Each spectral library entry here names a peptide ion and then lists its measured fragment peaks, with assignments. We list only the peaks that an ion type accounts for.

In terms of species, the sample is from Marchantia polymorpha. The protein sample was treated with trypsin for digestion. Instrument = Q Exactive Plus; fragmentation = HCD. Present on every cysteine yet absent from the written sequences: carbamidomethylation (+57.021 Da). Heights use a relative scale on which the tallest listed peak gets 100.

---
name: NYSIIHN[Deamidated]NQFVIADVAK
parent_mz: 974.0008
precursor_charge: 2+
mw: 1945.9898
productMz: [110.071, 120.081, 129.102, 130.086, 136.075, 147.113, 200.139, 218.150, 227.175, 250.118, 278.113, 300.154, 317.218, 347.134, 365.144, 432.246, 460.218, 461.203, 478.227, 503.282, 543.256, 591.314, 616.367, 616.788, 666.322, 678.849, 700.379, 715.437, 722.860, 728.371, 735.393, 791.937, 815.900, 835.450, 843.397, 916.981, 957.446, 964.994, 965.489, 1085.510, 1104.601, 1219.630, 1232.570, 1331.636, 1356.690, 1444.724, 1469.768, 1515.744, 1630.788, 1729.862]
relInt: [22, 16, 34, 18, 11, 42, 13, 59, 11, 25, 60, 15, 43, 55, 23, 30, 66, 13, 27, 45, 15, 18, 32, 29, 39, 57, 13, 12, 10, 38, 38, 15, 17, 36, 27, 14, 12, 27, 64, 18, 46, 81, 18, 43, 100, 24, 31, 13, 33, 20]
ion: ["H immonium", "F immonium", "y1-H2O", "y1-NH3", "Y immonium", "y1", "y2-H2O", "y2", "internal-II", "a2", "b2", "internal-IAD", "y3", "b3-H2O", "b3", "y4", "b4-H2O", "b4-NH3", "b4", "y5", "b9 2+", "b5", "y6", "b10 2+", "b11 2+", "y12 2+", "a6", "y7", "b12 2+", "b6", "y13 2+", "y14 2+", "b14 2+", "y15 2+", "b7", "y16 2+", "b8", "precursor-H2O 2+", "precursor-NH3 2+", "b9", "y10", "y11", "b10", "b11", "y12", "b12", "y13", "b13", "b14", "b15"]
How sure: 99%

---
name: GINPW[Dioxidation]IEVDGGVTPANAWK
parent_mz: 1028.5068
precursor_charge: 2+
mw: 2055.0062
productMz: [129.102, 130.086, 143.118, 147.113, 159.091, 171.113, 212.102, 285.155, 288.132, 316.129, 333.190, 354.176, 382.207, 404.228, 429.212, 518.272, 540.253, 543.258, 558.255, 600.274, 657.321, 669.332, 686.360, 696.338, 713.361, 787.408, 825.380, 842.402, 877.426, 886.434, 941.463, 943.495, 1000.522, 1019.496, 1115.545, 1214.612, 1325.643, 1326.627, 1343.658, 1456.729, 1771.861]
relInt: [17, 9, 32, 18, 8, 27, 12, 26, 8, 61, 24, 11, 8, 14, 38, 15, 9, 17, 37, 13, 17, 10, 100, 10, 18, 53, 7, 9, 14, 73, 10, 17, 61, 8, 79, 51, 10, 9, 70, 22, 21]
ion: ["y1-H2O", "y1-NH3", "a2", "y1", "W immonium", "b2", "internal-NP", "b3", "internal-PW[Dioxidation]-CO", "internal-PW[Dioxidation]", "y2", "internal-PANA", "b4", "y3", "internal-PW[Dioxidation]I", "y4", "internal-PANAW", "internal-INPW[Dioxidation]", "internal-PW[Dioxidation]IE", "b5", "internal-PW[Dioxidation]IEV", "y6-NH3", "y6", "b6-NH3", "b6", "y7", "b7-NH3", "b7", "y16-H2O 2+", "y16 2+", "b8", "y9", "y10", "precursor-H2O 2+", "y11", "y12", "y13-H2O", "y13-NH3", "y13", "y14", "y16"]
How sure: 90%

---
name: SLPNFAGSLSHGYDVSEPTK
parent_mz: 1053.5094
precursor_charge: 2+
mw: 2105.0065
productMz: [129.102, 130.086, 147.113, 171.113, 173.128, 199.107, 201.123, 212.102, 345.212, 359.171, 430.208, 456.243, 474.256, 541.277, 559.285, 561.285, 612.315, 630.316, 660.353, 669.331, 774.362, 775.386, 847.898, 848.404, 904.919, 938.443, 944.446, 944.946, 953.450, 995.462, 1009.984, 1044.500, 1132.516, 1219.559, 1332.626, 1419.652, 1420.656, 1446.632, 1476.693, 1547.724, 1694.767, 1761.807, 1808.822]
relInt: [5, 3, 4, 2, 9, 3, 3, 15, 39, 11, 8, 3, 3, 3, 4, 8, 2, 2, 9, 4, 8, 5, 6, 7, 3, 3, 8, 10, 100, 12, 3, 7, 11, 14, 7, 4, 4, 5, 18, 10, 3, 5, 3]
ion: ["y1-H2O", "y1-NH3", "y1", "internal-PT-CO", "a2", "internal-PT", "b2", "internal-PN", "y3", "internal-PNF", "internal-PNFA", "y4-H2O", "y4", "b5-H2O", "b5", "y5", "b6-H2O", "b6", "y6", "b7-H2O", "y15 2+", "y7", "y16 2+", "y16 2+ iso1", "y17 2+", "y8", "y18-H2O 2+", "y18-NH3 2+", "y18 2+", "y9", "y19 2+", "precursor-H2O 2+", "y10", "y11", "y12", "y13", "y13 iso1", "b14", "y14", "y15", "y16", "b17", "y17"]
How sure: 99%